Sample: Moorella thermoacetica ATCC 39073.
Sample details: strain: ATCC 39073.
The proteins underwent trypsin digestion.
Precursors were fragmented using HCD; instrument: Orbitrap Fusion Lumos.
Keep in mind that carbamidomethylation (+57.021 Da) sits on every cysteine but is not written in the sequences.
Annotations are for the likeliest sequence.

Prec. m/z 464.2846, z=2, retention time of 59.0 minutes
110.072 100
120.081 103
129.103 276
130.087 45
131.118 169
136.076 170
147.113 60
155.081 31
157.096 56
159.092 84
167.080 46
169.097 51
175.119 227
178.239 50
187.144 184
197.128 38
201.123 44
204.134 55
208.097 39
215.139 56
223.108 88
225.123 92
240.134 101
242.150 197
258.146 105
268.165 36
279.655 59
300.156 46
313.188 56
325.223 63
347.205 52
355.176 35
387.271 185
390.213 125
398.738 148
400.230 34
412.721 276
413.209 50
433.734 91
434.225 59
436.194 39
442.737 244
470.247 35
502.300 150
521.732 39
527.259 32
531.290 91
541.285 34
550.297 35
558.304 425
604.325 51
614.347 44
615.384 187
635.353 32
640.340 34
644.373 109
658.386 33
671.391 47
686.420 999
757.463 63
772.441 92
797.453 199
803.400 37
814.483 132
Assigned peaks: 175.119 y1, 225.123 b2-NH3, 242.150 b2, 300.156 int. ALD, 313.188 b3, 387.271 y3, 398.738 y7-H2O^2+, 502.300 y4, 615.384 y5, 686.420 y6, 797.453 y7-NH3, 814.483 y7
Best hit: LQALDLVR
Estimated probability: 99%
Modified residues: none; Formula: C41H74N12O12; Theoretical neutral mass: 926.5549 Da; Bond coverage: 6 of 7; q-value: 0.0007; Neutral mass: 926.555 Da; Order not fixed by the main ion series: L6-V7
Further peaks fit a co-eluting peptide: GVTLPAWGK [z=2] - 147.113 y1, 157.096 b2, 204.134 y2, 258.146 b3, 390.213 y3, 558.304 y5, 671.391 y6, 772.441 y7